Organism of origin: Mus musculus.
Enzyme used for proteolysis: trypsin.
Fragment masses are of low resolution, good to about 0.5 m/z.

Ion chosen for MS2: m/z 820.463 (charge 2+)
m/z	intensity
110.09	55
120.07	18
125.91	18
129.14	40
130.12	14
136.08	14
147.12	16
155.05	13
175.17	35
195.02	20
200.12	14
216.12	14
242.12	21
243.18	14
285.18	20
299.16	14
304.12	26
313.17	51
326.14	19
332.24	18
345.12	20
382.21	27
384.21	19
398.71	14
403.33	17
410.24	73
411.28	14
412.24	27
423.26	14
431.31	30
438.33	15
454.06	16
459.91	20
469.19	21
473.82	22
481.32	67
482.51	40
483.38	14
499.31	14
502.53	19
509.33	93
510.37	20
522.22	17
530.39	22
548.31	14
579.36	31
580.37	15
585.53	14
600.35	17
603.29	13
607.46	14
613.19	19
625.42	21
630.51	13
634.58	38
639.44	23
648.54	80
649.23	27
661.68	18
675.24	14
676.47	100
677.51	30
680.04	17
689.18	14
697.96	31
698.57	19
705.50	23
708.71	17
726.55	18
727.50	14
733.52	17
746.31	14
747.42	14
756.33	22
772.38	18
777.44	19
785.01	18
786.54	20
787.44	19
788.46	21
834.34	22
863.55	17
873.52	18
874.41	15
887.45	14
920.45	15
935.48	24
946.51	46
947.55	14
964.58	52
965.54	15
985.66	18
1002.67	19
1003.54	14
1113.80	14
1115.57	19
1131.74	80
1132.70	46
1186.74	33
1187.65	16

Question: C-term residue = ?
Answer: Lysine (K).

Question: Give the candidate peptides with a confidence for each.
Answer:
#1 PPSGAVPVTGTPPHVVK [confident, 99%]

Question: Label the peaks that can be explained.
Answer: 110.09 [Imm-H]; 129.14 [y1-H2O]; 147.12 [y1]; 195.02 [b2]; 382.21 [a5]; 410.24 [b5]; 411.28 [b5 M+1]; 481.32 [a6]; 509.33 [b6]; 510.37 [b6 M+1]; 579.36 [y5]; 580.37 [y5 M+1]; 648.54 [b14++]; 676.47 [y6]; 677.51 [y6 M+1]; 680.04 [y14++]; 697.96 [b15++]; 705.50 [b8]; 777.44 [y7]; 788.46 [b9-H2O]; 863.55 [b10]; 935.48 [y9]; 946.51 [b11-H2O]; 947.55 [b11-H2O M+1]; 964.58 [b11]; 965.54 [b11 M+1]; 1131.74 [y11]; 1132.70 [y11 M+1]

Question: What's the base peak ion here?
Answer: Identity of m/z 676.47: y6 - the last 6 residues (PPHVVK), charge 1+.

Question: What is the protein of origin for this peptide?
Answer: Ras GTPase-activating protein-binding protein 1 (G3bp1, P97855), residues 258 to 274.

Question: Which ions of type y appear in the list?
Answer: y1, y5, y6, y7, y9, y11 and y14.